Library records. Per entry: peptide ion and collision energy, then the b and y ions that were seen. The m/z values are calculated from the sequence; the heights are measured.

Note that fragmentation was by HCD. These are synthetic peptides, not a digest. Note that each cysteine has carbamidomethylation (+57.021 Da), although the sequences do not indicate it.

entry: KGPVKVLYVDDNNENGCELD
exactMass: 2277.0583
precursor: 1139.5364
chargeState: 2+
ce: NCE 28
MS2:
134.045|46 "y1"
247.129|46 "y2"
376.171|54 "y3"
382.245|247 "b4"
510.340|242 "b5"
536.202|126 "y4"
593.224|102 "y5"
609.408|346 "b6"
707.266|204 "y6"
721.886|49 "b13(2+)"
722.492|604 "b7"
786.407|130 "b14(2+)"
836.309|91 "y7"
843.428|225 "b15(2+)"
871.939|250 "b16(2+)"
885.556|398 "b8"
950.352|52 "y8"
951.954|430 "b17(2+)"
984.624|596 "b9"
1016.476|1000 "b18(2+)"
1046.978|73 "y18(2+)"
1073.018|992 "b19(2+)"
1075.489|100 "y19(2+)"
1099.651|297 "b10"
1179.422|67 "y10"
1214.678|256 "b11"
1294.449|55 "y11"
1328.721|80 "b12"
1393.517|31 "y12"
1442.764|47 "b13"
1571.806|52 "b14"

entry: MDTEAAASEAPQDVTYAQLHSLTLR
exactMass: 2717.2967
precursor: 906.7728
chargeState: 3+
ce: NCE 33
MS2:
175.119|289 "y1"
247.075|370 "b2"
288.203|72 "y2"
348.122|241 "b3"
389.251|183 "y3"
477.165|80 "b4"
502.335|100 "y4"
548.202|142 "b5"
589.367|397 "y5"
601.338|79 "y10(2+)"
619.239|141 "b6"
651.862|79 "y11(2+)"
690.276|75 "b7"
701.396|52 "y12(2+)"
726.426|534 "y6"
758.910|142 "y13(2+)"
822.939|632 "y14(2+)"
839.510|315 "y7"
871.465|1000 "y15(2+)"
906.984|605 "y16(2+)"
967.568|329 "y8"
1015.021|105 "y18(2+)"
1038.605|562 "y9"
1050.540|124 "y19(2+)"
1086.058|70 "y20(2+)"
1121.577|73 "y21(2+)"
1201.669|426 "y10"
1302.716|700 "y11"
1401.785|211 "y12"
1516.812|241 "y13"
1644.870|90 "y14"
1741.923|268 "y15"

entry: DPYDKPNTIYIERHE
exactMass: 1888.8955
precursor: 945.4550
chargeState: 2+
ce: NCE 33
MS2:
213.087|175 "b2"
285.119|68 "y2"
376.150|291 "b3"
441.220|94 "y3"
491.177|261 "b4"
570.263|68 "y4"
619.272|43 "b5"
636.323|73 "y10(2+)"
683.347|71 "y5"
700.370|181 "y11(2+)"
716.325|8 "b6"
757.884|49 "y12(2+)"
839.415|44 "y13(2+)"
846.410|178 "y6"
871.928|14 "b14(2+)"
887.942|356 "y14(2+)"
931.416|6 "b8"
959.495|84 "y7"
1044.500|11 "b9"
1060.542|56 "y8"
1174.585|70 "y9"
1271.638|1000 "y10"
1399.733|76 "y11"
1514.760|63 "y12"
1677.823|15 "y13"

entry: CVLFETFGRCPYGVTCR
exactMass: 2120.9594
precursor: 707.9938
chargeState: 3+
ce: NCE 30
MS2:
175.119|52 "y1"
260.106|406 "b2"
335.150|8 "y2"
373.190|131 "b3"
426.705|7 "y7(2+)"
436.197|26 "y3"
520.259|10 "b4"
535.266|6 "y4"
584.771|10 "y9(2+)"
592.287|46 "y5"
613.282|80 "y10(2+)"
686.816|109 "y11(2+)"
737.340|279 "y12(2+)"
755.350|18 "y6"
801.861|355 "y13(2+)"
852.403|76 "y7"
875.395|662 "y14(2+)"
931.937|1000 "y15(2+)"
981.472|37 "y16(2+)"
1012.434|51 "y8"

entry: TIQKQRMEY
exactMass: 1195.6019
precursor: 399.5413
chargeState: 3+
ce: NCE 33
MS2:
182.081|1000 "y1"
215.139|177 "b2"
378.230|63 "b6(2+)"
427.713|178 "y6(2+)"
491.742|119 "y7(2+)"
508.271|72 "b8(2+)"
598.265|340 "y4"
726.324|869 "y5"
854.419|656 "y6"
982.477|125 "y7"